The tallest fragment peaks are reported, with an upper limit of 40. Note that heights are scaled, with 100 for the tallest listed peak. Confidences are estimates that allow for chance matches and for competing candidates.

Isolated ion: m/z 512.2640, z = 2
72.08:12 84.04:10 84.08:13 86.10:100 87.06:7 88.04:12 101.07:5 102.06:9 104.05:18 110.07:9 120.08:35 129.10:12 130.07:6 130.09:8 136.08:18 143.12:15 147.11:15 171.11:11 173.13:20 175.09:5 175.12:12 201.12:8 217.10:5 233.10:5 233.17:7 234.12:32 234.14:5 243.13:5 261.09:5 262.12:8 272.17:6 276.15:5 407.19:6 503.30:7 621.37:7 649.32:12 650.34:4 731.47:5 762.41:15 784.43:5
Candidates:
#1 NFIELMEK, very high
Modified residues: none; Molecular formula: C46H74N10O14S; Calculated mass: 1022.5107 Da; Precursor error: +2.7 ppm; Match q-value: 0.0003; Protein match: Voltage-dependent calcium channel subunit alpha-2/delta-2 (Cacna2d2, Q6PHS9); Protein positions: 710-717; Taxon: Mus musculus; Precursor neutral mass: 1022.513 Da; Stretches of unproven order: N1-F2, E4-L5
Marked peaks:
72.08 12 n/a
84.04 10 imm(E-H2O)
84.08 13 imm(K-NH3)
86.10 100 imm(L/I)
87.06 7 a1
88.04 12 n/a
101.07 5 n/a
102.06 9 imm(E)
104.05 18 imm(M)
110.07 9 n/a
120.08 35 imm(F)
129.10 12 y1-H2O
130.07 6 n/a
130.09 8 y1-NH3
136.08 18 n/a
143.12 15 n/a
147.11 15 y1
171.11 11 n/a
173.13 20 n/a
175.09 5 n/a
175.12 12 n/a
201.12 8 n/a
217.10 5 n/a
233.10 5 int ME-CO
233.17 7 n/a
234.12 32 a2
234.14 5 n/a
243.13 5 int IE
261.09 5 int ME
262.12 8 b2
272.17 6 n/a
276.15 5 y2
407.19 6 y3
503.30 7 n/a
621.37 7 n/a
649.32 12 y5
650.34 4 n/a
731.47 5 n/a
762.41 15 y6
784.43 5 n/a

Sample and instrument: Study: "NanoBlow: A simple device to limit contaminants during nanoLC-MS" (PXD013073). Derived from Mus musculus. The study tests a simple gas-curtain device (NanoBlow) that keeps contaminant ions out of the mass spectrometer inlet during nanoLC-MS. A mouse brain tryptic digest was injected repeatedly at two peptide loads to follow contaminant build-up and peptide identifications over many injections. Conditions of this sample: material: brain tryptic digest; dose: 100 ng peptide injected. enzyme=trypsin. Acquisition: HCD on Q Exactive.